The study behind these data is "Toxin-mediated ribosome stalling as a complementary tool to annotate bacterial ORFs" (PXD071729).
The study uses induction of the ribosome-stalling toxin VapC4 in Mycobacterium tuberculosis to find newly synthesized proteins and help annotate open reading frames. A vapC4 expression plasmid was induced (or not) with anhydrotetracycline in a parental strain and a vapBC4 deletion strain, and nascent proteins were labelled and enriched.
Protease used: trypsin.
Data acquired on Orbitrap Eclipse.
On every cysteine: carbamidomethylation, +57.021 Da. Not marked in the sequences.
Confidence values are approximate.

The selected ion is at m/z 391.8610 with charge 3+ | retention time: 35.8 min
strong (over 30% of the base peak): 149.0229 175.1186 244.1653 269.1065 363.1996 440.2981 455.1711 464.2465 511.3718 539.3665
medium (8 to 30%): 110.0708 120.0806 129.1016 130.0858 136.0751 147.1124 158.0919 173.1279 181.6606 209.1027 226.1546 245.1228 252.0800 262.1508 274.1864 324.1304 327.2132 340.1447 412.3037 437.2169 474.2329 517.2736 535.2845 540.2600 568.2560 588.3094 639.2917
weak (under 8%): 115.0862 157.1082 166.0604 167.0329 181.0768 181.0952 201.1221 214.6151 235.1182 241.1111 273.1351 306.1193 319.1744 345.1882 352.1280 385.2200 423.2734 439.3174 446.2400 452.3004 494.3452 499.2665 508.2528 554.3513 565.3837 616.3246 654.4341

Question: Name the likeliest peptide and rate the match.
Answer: MHADLAATTSR
Probability correct: 99%

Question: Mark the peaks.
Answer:
110.0708 → imm H
157.1082 → y1-H2O
158.0919 → y1-NH3
175.1186 → y1
241.1111 → a2
245.1228 → y2-NH3
262.1508 → y2
269.1065 → b2
324.1304 → int(HAD)
340.1447 → b3
345.1882 → y3-H2O
363.1996 → y3
437.2169 → int(HADL)
446.2400 → y4-H2O
455.1711 → b4
464.2465 → y4
517.2736 → y5-H2O
535.2845 → y5
540.2600 → a5
568.2560 → b5
588.3094 → y6-H2O
639.2917 → b6